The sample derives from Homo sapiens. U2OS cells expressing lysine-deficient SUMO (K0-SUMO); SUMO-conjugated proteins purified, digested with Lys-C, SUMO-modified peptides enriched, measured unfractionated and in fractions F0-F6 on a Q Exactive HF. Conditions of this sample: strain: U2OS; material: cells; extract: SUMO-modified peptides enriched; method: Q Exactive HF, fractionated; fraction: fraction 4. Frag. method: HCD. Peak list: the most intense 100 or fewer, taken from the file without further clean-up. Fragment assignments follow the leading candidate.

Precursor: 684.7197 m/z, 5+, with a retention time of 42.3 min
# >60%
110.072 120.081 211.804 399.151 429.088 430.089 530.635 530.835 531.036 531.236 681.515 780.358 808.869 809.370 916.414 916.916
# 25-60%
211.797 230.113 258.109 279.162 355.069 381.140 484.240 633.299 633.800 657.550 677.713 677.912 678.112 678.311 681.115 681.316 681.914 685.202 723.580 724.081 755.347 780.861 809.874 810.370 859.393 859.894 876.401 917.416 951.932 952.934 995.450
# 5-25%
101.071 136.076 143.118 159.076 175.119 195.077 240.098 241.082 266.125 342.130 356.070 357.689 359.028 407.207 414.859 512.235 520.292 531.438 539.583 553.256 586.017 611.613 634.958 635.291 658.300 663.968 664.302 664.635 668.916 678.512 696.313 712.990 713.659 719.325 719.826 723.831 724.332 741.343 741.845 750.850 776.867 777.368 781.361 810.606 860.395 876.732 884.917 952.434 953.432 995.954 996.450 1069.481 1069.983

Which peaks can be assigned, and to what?
175.119 -> y(1) +R | 407.207 -> y(3) +TM | 520.292 -> y(4) +L | 357.689 -> y(6)^2+ +GH | 696.313 -> y(11)^2+ | 780.358 -> y(13)^2+ +PA | 808.869 -> y(14)^2+ +G | 539.583 -> y(14)^3+ | 859.393 -> y(15)^2+ +T | 916.414 -> y(16)^2+ +N | 951.932 -> y(17)^2+ +A | 634.958 -> y(17)^3+ | 995.450 -> y(18)^2+ +S | 663.968 -> y(18)^3+ | 712.990 -> y(19)^3+ +F | 258.109 -> b(2) +QE | 776.867 -> y(14)-64^2+ | 240.098 -> b(2)-18 | 241.082 -> b(2)-17 | 342.130 -> b(3)-17 | 399.151 -> b(4)-17 | 512.235 -> b(5)-17 | 633.299 -> b(12)-18^2+ | 101.071 -> a(1) | 230.113 -> a(2) | 681.115 -> precursor-18^5+ | 681.316 -> precursor-17^5+ | 159.076 -> int. TG | 266.125 -> int. AGH | 724.332 -> int. PTYQFS | 110.072 -> Imm-H | 120.081 -> Imm-F | 136.076 -> Imm-Y | 633.800 -> b(12)-18^2+ 13C | 635.291 -> y(17)^3+ 13C | 664.302 -> y(18)^3+ 13C | 664.635 -> y(18)^3+ 13C2 | 681.515 -> precursor-17^5+ 13C | 777.368 -> y(14)-64^2+ 13C | 780.861 -> y(13)^2+ 13C | 781.361 -> y(13)^2+ 13C2 | 809.370 -> y(14)^2+ 13C | 809.874 -> y(14)^2+ 13C2 | 810.370 -> y(14)^2+ 13C3 | 859.894 -> y(15)^2+ 13C | 860.395 -> y(15)^2+ 13C2 | 916.916 -> y(16)^2+ 13C | 917.416 -> y(16)^2+ 13C2 | 952.434 -> y(17)^2+ 13C | 952.934 -> y(17)^2+ 13C2 | 953.432 -> y(17)^2+ 13C3 | 995.954 -> y(18)^2+ 13C | 996.450 -> y(18)^2+ 13C2

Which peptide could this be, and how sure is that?
QETGIAGHPTYQFSANTGPAHYM[Oxidation]TEGHLTMR
Estimated confidence: 99%

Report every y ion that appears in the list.
y1, y3, y4, y6, y11, y13, y14, y15, y16, y17, y18 and y19.

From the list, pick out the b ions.
b2.

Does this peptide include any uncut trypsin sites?
No missed cleavages.

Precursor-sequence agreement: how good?
Theoretical m/z = 684.7165, thus error = +4.7 ppm.